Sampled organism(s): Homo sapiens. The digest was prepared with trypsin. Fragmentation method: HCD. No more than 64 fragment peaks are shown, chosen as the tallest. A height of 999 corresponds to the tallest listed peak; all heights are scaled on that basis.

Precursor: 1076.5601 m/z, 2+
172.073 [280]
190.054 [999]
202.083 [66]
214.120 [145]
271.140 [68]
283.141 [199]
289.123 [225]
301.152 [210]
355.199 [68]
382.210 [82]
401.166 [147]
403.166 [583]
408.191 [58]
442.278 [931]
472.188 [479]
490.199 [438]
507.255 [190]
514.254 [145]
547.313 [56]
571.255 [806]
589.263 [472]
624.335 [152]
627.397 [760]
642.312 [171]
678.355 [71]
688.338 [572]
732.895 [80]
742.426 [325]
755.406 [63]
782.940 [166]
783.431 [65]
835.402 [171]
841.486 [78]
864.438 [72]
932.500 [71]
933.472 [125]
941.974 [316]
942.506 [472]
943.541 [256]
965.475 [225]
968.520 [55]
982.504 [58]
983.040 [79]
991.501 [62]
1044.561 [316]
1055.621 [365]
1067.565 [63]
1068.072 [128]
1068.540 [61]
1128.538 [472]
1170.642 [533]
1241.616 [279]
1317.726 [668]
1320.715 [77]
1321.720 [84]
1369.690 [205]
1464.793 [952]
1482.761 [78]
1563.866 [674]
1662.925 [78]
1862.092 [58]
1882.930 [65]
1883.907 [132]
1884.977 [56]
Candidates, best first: {"(+42.01)-M(+15.99)VNSVVFFDITVDGKPLGR": "99%"}
Mass error: +1.0 ppm
Peak identities:
172.073 [280] unassigned
190.054 [999] b1
202.083 [66] int NS
214.120 [145] int VN
271.140 [68] unassigned
283.141 [199] int VNS-H2O
289.123 [225] b2
301.152 [210] int VNS
355.199 [68] unassigned
382.210 [82] unassigned
401.166 [147] unassigned
403.166 [583] b3
408.191 [58] unassigned
442.278 [931] y4
472.188 [479] b4-H2O
490.199 [438] b4
507.255 [190] unassigned
514.254 [145] unassigned
547.313 [56] unassigned
571.255 [806] b5-H2O
589.263 [472] b5
624.335 [152] b6-CH4SO
627.397 [760] y6
642.312 [171] unassigned
678.355 [71] unassigned
688.338 [572] b6
732.895 [80] y13^2
742.426 [325] y7
755.406 [63] unassigned
782.940 [166] unassigned
783.431 [65] unassigned
835.402 [171] b7
841.486 [78] y8
864.438 [72] unassigned
932.500 [71] y17^2
933.472 [125] unassigned
941.974 [316] unassigned
942.506 [472] unassigned
943.541 [256] unassigned
965.475 [225] unassigned
968.520 [55] unassigned
982.504 [58] unassigned
983.040 [79] unassigned
991.501 [62] unassigned
1044.561 [316] p-CH4SO^2
1055.621 [365] y10
1067.565 [63] p-H2O^2
1068.072 [128] p-H2O^2 isotope
1068.540 [61] unassigned
1128.538 [472] unassigned
1170.642 [533] y11
1241.616 [279] unassigned
1317.726 [668] y12
1320.715 [77] unassigned
1321.720 [84] unassigned
1369.690 [205] unassigned
1464.793 [952] y13
1482.761 [78] unassigned
1563.866 [674] y14
1662.925 [78] y15
1862.092 [58] unassigned
1882.930 [65] unassigned
1883.907 [132] unassigned
1884.977 [56] unassigned